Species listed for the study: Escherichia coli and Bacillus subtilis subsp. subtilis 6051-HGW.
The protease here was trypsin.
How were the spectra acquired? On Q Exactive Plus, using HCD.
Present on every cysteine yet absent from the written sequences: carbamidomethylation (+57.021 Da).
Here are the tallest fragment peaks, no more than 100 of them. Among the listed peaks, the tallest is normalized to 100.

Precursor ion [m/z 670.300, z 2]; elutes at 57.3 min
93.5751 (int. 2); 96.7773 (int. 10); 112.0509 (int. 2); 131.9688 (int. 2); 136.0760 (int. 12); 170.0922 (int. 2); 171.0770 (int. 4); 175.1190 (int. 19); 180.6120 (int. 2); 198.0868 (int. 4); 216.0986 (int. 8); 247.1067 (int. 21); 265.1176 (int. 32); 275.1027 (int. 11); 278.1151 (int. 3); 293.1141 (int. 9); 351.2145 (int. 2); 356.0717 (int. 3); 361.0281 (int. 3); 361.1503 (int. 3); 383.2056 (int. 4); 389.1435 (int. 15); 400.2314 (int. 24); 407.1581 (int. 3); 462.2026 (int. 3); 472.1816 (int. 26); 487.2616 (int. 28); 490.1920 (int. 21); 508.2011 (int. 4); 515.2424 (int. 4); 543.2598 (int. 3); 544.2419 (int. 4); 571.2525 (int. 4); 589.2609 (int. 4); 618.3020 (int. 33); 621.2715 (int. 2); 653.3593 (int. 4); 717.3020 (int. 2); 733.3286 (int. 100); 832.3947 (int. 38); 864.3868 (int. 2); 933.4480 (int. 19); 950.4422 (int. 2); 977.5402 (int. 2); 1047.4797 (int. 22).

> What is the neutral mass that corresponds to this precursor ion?
1338.585 Da, calculated as (m/z − 1.00728) × 2.

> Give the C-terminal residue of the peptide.
It is arginine (R).

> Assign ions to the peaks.
y_1 = 175.1190, y_3 = 400.2314, y_4 = 487.2616, y_5 = 618.3020, y_6 = 733.3286, y_7 = 832.3947, y_8 = 933.4480, y_9 = 1047.4797, b_2 = 293.1141, b_3 = 407.1581, b_4 = 508.2011, y_3-17 = 383.2056, y_9-18^2+ = 515.2424, b_2-18 = 275.1027, b_3-18 = 389.1435, b_4-18 = 490.1920, b_5-18 = 589.2609, a_2 = 265.1176, NT-18 internal = 198.0868, NT internal = 216.0986, YN internal = 278.1151, immonium Y = 136.0760

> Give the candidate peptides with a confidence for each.
EYNTVDMSPQR
Confidence in the match: 0.99

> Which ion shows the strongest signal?
m/z 733.3286, ion y_6, the last 6 residues (DMSPQR), charge 1+.